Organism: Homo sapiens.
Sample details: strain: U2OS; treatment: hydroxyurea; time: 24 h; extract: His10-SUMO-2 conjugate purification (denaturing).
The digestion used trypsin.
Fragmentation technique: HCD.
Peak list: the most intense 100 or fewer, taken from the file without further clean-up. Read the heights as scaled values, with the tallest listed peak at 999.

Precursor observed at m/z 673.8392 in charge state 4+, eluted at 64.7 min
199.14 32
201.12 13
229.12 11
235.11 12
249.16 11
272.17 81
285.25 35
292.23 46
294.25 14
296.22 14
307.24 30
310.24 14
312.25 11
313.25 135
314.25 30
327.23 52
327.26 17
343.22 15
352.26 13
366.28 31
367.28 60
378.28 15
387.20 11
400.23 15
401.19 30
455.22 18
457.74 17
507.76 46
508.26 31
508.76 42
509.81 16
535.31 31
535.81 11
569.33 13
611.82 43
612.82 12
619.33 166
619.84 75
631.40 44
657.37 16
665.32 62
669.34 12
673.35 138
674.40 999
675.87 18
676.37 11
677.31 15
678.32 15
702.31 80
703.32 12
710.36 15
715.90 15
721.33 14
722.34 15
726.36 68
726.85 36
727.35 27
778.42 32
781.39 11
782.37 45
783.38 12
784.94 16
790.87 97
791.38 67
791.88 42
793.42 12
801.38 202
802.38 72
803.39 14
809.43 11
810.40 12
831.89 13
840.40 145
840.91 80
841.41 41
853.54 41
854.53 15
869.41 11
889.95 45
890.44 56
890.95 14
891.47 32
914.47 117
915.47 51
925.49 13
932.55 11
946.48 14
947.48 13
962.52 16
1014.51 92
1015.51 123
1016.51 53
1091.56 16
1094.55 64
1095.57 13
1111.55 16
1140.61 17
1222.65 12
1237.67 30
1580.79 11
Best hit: M[+15.9949]AKPEEVLVVENDQGEVVREFMK
Confidence in the match: firm
Mods: oxidation on M1 | Molecular formula: C116H190N30O39S2 | Precursor mass error: +1.1 ppm | Matched intensity: 32% | Backbone bonds with an ion: 11 of 22 | Protein: Exportin-1 (XPO1, O14980)
Fragment annotation:
b7+	801.38
y14++	840.40
b8+	914.47
y13++	790.87
b6+	702.31
b7+ isotope	802.38
y12++	726.36
y13++ isotope	791.38
y9+	1094.55
y15++ isotope	890.44
b8+ isotope	915.47
y13-NH3++	782.37
y15++	889.95
y10++	611.82
y13++ 2nd isotope	791.88
y12++ isotope	726.85
y7-NH3+	891.47
b7++	401.19
y12++ 2nd isotope	727.35
b8++	457.74
y5+	710.36
b7+ 2nd isotope	803.39
y16++	946.48
y15++ 2nd isotope	890.95
b10-NH3+	1095.57
y14-NH3++	831.89
y10+	1222.65
b11-NH3++	612.82
b6+ isotope	703.32
y11++	669.34
b14-H2O+	1580.79
y6+	809.43